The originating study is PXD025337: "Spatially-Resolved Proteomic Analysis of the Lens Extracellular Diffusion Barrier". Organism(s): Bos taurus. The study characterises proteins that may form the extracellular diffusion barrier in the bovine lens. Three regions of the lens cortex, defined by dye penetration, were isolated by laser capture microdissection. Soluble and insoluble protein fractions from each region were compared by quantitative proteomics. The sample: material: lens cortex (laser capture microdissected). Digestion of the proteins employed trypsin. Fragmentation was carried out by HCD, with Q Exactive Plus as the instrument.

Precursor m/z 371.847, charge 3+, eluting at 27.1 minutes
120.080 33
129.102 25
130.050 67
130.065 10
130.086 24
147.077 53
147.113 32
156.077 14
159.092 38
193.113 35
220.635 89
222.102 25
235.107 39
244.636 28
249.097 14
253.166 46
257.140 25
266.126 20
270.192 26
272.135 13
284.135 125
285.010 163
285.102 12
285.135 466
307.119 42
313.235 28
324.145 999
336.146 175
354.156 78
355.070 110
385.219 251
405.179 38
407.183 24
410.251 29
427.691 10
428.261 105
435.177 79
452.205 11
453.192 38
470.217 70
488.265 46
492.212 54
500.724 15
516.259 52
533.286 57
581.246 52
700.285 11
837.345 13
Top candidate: IRDMQWHQ - 99%
Modified residues: none | Intensity explained: 26% | Bond coverage: 7 of 7 | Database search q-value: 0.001 | Protein: Beta-crystallin B2 (CRYBB2, P02522) | Location: 190-197 | Taxon: Bos taurus | Precursor neutral mass: 1112.519 Da | Specificity: one end was not made by the enzyme | Order not shown by the fragments: none
Explained peaks: 147.077 y1 +Q, 284.135 y2 +H, 470.217 y3 +W, 500.724 y7 2+, 270.192 b2 +IR, 385.219 b3 +D, 193.113 b3 2+, 516.259 b4 +M, 130.050 y1-NH3, 266.126 y2-H2O, 452.205 y3-H2O, 453.192 y3-NH3, 581.246 y4-NH3, 492.212 y7-NH3 2+, 253.166 b2-NH3, 488.265 a4, 159.092 immonium W